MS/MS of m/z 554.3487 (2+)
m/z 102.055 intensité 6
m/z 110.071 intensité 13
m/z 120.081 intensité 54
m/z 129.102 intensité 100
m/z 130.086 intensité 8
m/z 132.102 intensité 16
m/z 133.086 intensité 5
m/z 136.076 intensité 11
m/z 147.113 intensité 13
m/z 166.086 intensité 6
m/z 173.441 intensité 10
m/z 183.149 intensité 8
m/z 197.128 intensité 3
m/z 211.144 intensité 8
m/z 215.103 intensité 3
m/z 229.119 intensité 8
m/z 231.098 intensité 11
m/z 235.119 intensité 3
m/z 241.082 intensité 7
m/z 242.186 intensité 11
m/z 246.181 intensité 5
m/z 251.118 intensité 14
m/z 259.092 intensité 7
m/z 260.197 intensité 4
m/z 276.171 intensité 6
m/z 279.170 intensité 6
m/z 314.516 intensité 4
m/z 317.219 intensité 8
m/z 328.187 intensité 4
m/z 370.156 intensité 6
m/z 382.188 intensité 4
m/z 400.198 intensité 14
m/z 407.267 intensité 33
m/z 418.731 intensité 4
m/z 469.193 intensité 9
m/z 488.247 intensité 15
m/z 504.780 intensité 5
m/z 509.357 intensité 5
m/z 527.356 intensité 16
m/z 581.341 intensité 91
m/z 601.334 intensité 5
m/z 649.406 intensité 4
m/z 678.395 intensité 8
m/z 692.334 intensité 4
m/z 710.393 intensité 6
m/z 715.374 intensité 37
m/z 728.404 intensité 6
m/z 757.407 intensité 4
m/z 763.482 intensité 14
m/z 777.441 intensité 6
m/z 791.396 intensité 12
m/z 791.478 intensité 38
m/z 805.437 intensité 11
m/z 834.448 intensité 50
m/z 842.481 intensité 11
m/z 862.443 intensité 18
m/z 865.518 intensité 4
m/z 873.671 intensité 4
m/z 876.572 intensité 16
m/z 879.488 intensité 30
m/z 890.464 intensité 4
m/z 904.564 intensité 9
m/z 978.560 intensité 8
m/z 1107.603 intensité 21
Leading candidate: RVPLDPLIGK
Conf.: very strong
Modifications: none | Monoisotopic mass: 1106.6812 Da | Bonds covered: 5 of 9 | Source protein: Cytosolic Fe-S cluster assembly factor NUBP1 (NUBP1, P53384) | Position in protein: 266-275 | Precursor neutral mass: 1106.683 Da | Order not fixed by the main ion series: R1-D5
Peak labels:
m/z 102.055 intensité 6 ?
m/z 110.071 intensité 13 ?
m/z 120.081 intensité 54 ?
m/z 129.102 intensité 100 y1-H2O
m/z 130.086 intensité 8 y1-NH3
m/z 132.102 intensité 16 ?
m/z 133.086 intensité 5 ?
m/z 136.076 intensité 11 ?
m/z 147.113 intensité 13 y1
m/z 166.086 intensité 6 ?
m/z 173.441 intensité 10 ?
m/z 183.149 intensité 8 ?
m/z 197.128 intensité 3 ?
m/z 211.144 intensité 8 ?
m/z 215.103 intensité 3 ?
m/z 229.119 intensité 8 ?
m/z 231.098 intensité 11 ?
m/z 235.119 intensité 3 ?
m/z 241.082 intensité 7 ?
m/z 242.186 intensité 11 ?
m/z 246.181 intensité 5 ?
m/z 251.118 intensité 14 ?
m/z 259.092 intensité 7 ?
m/z 260.197 intensité 4 ?
m/z 276.171 intensité 6 ?
m/z 279.170 intensité 6 ?
m/z 314.516 intensité 4 ?
m/z 317.219 intensité 8 y3
m/z 328.187 intensité 4 ?
m/z 370.156 intensité 6 ?
m/z 382.188 intensité 4 ?
m/z 400.198 intensité 14 ?
m/z 407.267 intensité 33 ?
m/z 418.731 intensité 4 ?
m/z 469.193 intensité 9 ?
m/z 488.247 intensité 15 ?
m/z 504.780 intensité 5 ?
m/z 509.357 intensité 5 ?
m/z 527.356 intensité 16 y5
m/z 581.341 intensité 91 b5
m/z 601.334 intensité 5 ?
m/z 649.406 intensité 4 ?
m/z 678.395 intensité 8 b6
m/z 692.334 intensité 4 ?
m/z 710.393 intensité 6 ?
m/z 715.374 intensité 37 ?
m/z 728.404 intensité 6 ?
m/z 757.407 intensité 4 ?
m/z 763.482 intensité 14 a7
m/z 777.441 intensité 6 ?
m/z 791.396 intensité 12 ?
m/z 791.478 intensité 38 b7
m/z 805.437 intensité 11 ?
m/z 834.448 intensité 50 ?
m/z 842.481 intensité 11 ?
m/z 862.443 intensité 18 ?
m/z 865.518 intensité 4 ?
m/z 873.671 intensité 4 ?
m/z 876.572 intensité 16 a8
m/z 879.488 intensité 30 ?
m/z 890.464 intensité 4 ?
m/z 904.564 intensité 9 b8
m/z 978.560 intensité 8 ?
m/z 1107.603 intensité 21 ?

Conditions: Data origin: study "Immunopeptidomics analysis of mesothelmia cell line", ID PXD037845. Organism(s): Homo sapiens. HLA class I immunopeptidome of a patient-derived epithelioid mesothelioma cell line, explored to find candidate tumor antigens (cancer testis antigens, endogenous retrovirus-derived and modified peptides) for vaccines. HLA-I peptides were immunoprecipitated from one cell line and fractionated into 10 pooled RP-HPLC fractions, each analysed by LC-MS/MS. No digest: the peptides were measured without adding a protease. Note that the instrument was Orbitrap Fusion.